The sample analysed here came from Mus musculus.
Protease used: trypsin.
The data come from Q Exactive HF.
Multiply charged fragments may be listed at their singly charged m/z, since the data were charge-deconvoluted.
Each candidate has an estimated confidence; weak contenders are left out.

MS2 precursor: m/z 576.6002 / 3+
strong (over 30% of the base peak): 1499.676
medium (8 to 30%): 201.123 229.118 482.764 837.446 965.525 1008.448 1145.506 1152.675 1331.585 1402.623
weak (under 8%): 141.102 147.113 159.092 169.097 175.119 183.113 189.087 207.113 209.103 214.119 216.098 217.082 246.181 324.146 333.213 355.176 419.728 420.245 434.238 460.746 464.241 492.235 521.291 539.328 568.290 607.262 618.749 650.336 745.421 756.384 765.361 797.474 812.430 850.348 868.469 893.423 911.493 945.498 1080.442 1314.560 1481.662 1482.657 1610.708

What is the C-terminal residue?
Lysine (K).

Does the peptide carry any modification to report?
None.

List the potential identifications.
VEPAWHDQDETSSVK
Assignment confidence: confident, 99%
Other contenders: none

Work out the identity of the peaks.
147.113  y1
246.181  y2
333.213  y3
420.245  y4
521.291  y5
650.336  y6
765.361  y7
893.423  y8
1008.448  y9
1145.506  y10
1331.585  y11
1402.623  y12
1499.676  y13
229.118  b2
1314.560  y11-NH3
1481.662  y13-H2O
1482.657  y13-NH3
1610.708  y14-H2O
201.123  a2
141.102  internal-PA-CO
169.097  internal-PA
189.087  internal-TS
324.146  internal-WH
355.176  internal-PAW
492.235  internal-PAWH
607.262  internal-PAWHD
159.092  imm W

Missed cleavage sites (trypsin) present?
Zero.

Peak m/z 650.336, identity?
m/z: 650.336 | Ion: y6 | Description: the last 6 residues (ETSSVK), charge 1+